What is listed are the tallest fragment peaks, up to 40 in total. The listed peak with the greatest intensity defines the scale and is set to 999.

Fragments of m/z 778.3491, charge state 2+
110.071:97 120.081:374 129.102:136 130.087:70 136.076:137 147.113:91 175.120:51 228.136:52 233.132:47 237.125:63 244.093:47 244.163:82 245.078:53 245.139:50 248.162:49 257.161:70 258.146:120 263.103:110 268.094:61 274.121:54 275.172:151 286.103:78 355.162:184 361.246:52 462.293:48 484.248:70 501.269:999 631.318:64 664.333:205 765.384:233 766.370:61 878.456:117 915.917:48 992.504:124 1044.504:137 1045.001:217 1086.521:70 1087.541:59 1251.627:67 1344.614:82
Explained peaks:
147.113 → y1+ +K
275.172 → y2+ +Q
501.269 → y4+ +PE
664.333 → y5+ +Y
765.384 → y6+ +T
878.456 → y7+ +L
992.504 → y8+ +N
129.102 → y1-H2O+
130.087 → y1-NH3+
257.161 → y2-H2O+
258.146 → y2-NH3+
484.248 → y4-NH3+
228.136 → NL internal
244.093 → EN internal
245.078 → DE internal
263.103 → DF internal
355.162 → PEQ internal
120.081 → imm F
136.076 → imm Y
ID: GDFDENLTYPEQK - 99%
Modifications: none; Theoretical neutral mass: 1554.6838 Da; Error: -0.1 ppm; Backbone bonds with an ion: 7 of 12; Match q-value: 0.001; Neutral mass: 1554.684 Da; Stretches of unproven order: G1-E5, P10-E11

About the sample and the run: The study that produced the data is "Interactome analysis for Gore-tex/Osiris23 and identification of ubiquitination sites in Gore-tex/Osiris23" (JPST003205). The material is from Drosophila melanogaster. Recorded for this sample: strain: Schneider 2 (S2) cells; material: cultured cells; medium: Sf-900II serum-free medium. Proteins were digested with trypsin.